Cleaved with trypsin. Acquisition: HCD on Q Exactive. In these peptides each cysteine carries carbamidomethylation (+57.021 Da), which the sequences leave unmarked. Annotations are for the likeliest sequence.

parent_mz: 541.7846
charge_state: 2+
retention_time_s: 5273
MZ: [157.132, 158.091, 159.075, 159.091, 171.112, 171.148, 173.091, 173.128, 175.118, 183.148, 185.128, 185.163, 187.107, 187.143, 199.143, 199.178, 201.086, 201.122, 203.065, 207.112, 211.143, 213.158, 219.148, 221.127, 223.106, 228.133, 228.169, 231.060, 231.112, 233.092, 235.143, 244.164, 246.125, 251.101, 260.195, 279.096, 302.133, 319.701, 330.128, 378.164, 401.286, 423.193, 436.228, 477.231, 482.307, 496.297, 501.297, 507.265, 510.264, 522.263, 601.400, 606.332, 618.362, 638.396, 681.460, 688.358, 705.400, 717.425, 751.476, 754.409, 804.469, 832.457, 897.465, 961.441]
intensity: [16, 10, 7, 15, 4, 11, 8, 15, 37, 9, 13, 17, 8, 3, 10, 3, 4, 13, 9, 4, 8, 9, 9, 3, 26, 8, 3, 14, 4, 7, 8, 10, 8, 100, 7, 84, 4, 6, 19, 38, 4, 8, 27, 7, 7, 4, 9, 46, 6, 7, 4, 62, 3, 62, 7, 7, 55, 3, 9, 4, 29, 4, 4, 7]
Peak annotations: 175.118 is y1 +R, 436.228 is y4 +GFG, 507.265 is y5 +A, 606.332 is y6 +V, 705.400 is y7 +V, 804.469 is y8 +V, 279.096 is b2 +DY, 378.164 is b3 +V, 477.231 is b4 +V, 158.091 is y1-NH3, 251.101 is a2, 171.112 is int VA, 171.148 is int VV-CO, 199.143 is int VV, 228.133 is int VAG
Sequence: DYVVVAGFGR (99%)
PTMs: none
Precursor error: -0.9 ppm
Explained intensity: 54%